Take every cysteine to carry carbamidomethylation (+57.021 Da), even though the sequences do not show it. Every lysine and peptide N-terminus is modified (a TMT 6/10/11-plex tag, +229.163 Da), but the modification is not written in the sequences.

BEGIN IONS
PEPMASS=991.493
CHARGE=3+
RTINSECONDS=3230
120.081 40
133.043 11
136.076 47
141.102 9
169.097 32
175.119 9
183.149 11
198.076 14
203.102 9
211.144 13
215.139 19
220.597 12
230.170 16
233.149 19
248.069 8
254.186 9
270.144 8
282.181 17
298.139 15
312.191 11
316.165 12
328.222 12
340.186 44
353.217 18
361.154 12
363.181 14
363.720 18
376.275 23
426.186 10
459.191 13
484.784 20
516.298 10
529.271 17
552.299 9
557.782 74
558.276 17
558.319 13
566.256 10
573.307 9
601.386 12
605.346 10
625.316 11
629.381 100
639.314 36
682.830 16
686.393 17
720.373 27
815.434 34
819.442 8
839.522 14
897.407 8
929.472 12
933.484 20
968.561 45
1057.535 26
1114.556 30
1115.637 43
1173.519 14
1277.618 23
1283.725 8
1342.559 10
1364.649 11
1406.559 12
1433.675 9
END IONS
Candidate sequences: {"TAGGIPIEFPAIAVCDGLAM(ox)NHEGMR": "good"}
Mods: oxidation on M20
Formula: C125[13C]4H207N34[15N]O39S3
Calculated monoisotopic mass: 2971.4557 Da
Explained intensity: 36%
Bond coverage: 10 of 25
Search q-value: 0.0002
Taxon: Oceanidesulfovibrio marinus
Neutral mass: 2971.457 Da
Fragment matches: 629.381 b5, 968.561 b8, 340.186 internal-PIE, 1115.637 b9, 120.081 imm F, 353.217 internal-PAIA, 282.181 internal-PAI, 230.170 intact tag, 363.181 y3, 839.522 b7, 316.165 internal-FPA, 1406.559 y12, 601.386 a5, 133.043 imm C(cam), 566.256 y10++, 516.298 b4, 1342.559 y12-CH4SO, 175.119 y1, 1283.725 b11

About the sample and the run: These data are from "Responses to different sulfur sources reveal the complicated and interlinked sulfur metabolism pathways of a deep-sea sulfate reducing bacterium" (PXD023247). Taxon: Oceanidesulfovibrio marinus. Digestion: trypsin. Run on Q Exactive Plus, fragmented with HCD.